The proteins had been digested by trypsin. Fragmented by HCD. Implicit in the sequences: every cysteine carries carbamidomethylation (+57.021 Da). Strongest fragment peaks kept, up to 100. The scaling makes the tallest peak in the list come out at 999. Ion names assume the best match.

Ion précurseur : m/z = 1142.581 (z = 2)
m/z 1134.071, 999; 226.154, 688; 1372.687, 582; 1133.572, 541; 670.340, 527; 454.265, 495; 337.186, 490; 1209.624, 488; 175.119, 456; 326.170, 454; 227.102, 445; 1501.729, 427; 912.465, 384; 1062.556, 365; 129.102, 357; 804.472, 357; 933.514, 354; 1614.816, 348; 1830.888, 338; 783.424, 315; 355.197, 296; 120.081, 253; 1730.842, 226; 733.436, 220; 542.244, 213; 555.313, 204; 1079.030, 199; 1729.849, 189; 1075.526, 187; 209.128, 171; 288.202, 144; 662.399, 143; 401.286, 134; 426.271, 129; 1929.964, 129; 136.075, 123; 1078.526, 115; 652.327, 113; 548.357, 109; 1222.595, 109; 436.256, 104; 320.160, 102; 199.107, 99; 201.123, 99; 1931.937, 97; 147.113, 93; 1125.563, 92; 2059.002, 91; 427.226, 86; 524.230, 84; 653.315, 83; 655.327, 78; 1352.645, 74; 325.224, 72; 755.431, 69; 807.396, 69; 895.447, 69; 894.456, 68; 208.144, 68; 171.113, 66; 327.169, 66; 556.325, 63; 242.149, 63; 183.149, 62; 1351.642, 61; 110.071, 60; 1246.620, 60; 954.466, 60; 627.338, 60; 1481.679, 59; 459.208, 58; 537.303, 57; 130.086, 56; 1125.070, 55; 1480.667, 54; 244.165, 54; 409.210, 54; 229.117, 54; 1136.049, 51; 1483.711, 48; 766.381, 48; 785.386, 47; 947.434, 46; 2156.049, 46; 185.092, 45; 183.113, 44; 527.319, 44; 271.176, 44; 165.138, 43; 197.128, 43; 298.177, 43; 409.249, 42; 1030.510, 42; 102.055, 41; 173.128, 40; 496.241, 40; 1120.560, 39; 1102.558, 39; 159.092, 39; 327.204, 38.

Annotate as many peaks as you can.
y1 at 175.119; y2 at 288.202; y3 at 401.286; y4 at 548.357; y5 at 662.399; y6 at 733.436; y7 at 804.472; y8 at 933.514; y9 at 1062.556; y10 at 1209.624; y11 at 1372.687; y12 at 1501.729; y13 at 1614.816; y14 at 1729.849; y15 at 1830.888; y16 at 1929.964; y17 at 2059.002; y18 at 2156.049; y18 2+ at 1078.526; b2 at 226.154; b3 at 355.197; b4 at 454.265; b5 at 555.313; b6 at 670.340; b7 at 783.424; b8 at 912.465; b9 at 1075.526; b10 at 1222.595; b11 at 1351.642; y2-NH3 at 271.176; y12-H2O at 1483.711; b2-H2O at 208.144; b2-NH3 at 209.128; b3-H2O at 337.186; b4-H2O at 436.256; b5-H2O at 537.303; b6-H2O at 652.327; b6-NH3 at 653.315; b8-H2O at 894.456; b8-NH3 at 895.447; a3 at 327.204; a4 at 426.271; a5 at 527.319; a7 at 755.431; precursor-H2O 2+ at 1133.572; precursor-NH3 2+ at 1134.071; VT-CO internal at 173.128; VT-H2O internal at 183.113; PE-CO internal at 199.107; VT internal at 201.123; PE internal at 227.102; EV internal at 229.117; PEV internal at 326.170; TDLE internal at 459.208; PEVTD internal at 542.244; PEVTDL internal at 655.327; immonium E at 102.055; immonium F at 120.081; immonium Y at 136.075; y18 2+ 13C at 1079.030; b11 13C at 1352.645; y14 13C at 1730.842

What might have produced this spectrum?
KPEVTDLEYFEEAANFLLR
Certainty: 99%
Could also be: nothing close

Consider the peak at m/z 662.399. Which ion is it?
Peak at m/z 662.399, assigned y5: the last 5 residues (NFLLR), charge 1+.

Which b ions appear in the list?
b2, b3, b4, b5, b6, b7, b8, b9, b10 and b11.